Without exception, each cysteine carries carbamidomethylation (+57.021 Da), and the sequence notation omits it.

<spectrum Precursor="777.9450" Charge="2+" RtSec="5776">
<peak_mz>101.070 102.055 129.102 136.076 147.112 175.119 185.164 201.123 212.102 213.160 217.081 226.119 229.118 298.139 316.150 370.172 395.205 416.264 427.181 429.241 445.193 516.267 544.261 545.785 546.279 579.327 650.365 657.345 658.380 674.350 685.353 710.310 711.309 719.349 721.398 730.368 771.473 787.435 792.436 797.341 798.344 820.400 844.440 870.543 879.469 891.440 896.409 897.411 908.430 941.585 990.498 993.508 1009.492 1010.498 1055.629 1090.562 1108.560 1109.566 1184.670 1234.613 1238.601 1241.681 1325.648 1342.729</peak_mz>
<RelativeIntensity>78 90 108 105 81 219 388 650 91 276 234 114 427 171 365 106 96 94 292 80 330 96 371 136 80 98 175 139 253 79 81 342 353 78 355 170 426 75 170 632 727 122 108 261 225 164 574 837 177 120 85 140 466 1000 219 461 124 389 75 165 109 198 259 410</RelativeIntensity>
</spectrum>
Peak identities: 101.070 is immonium Q, 102.055 is immonium E, 175.119 is y1, 185.164 is a2, 213.160 is b2, 416.264 is y3, 658.380 is y5, 685.353 is b7, 721.398 is y13²⁺, 771.473 is y6, 870.543 is y7, 941.585 is y8, 1055.629 is y9, 1184.670 is y10, 1241.681 is y11, 1342.729 is y12
Rank 1: IVTGENAVLLEQLR
P(correct): 0.99
Mods: none
Formula: C68H119N19O22
Intensity explained: 22%
Bonds covered: 11 of 13
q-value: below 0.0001
Measured neutral mass: 1553.875 Da
Probable second peptide in the scan: DISEVIVSGEEGYR (2+), giving 229.118 is b2, 316.150 is b3, 395.205 is y3, 445.193 is b4, 544.261 is b5, 657.345 is b6, 710.310 is y6, 797.341 is y7, 896.409 is y8, 1009.492 is y9, 1108.560 is y10

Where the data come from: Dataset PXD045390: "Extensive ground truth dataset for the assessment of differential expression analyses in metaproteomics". Protease for the digest: trypsin. Fragmentation was carried out by HCD, with Orbitrap Exploris 480 as the instrument.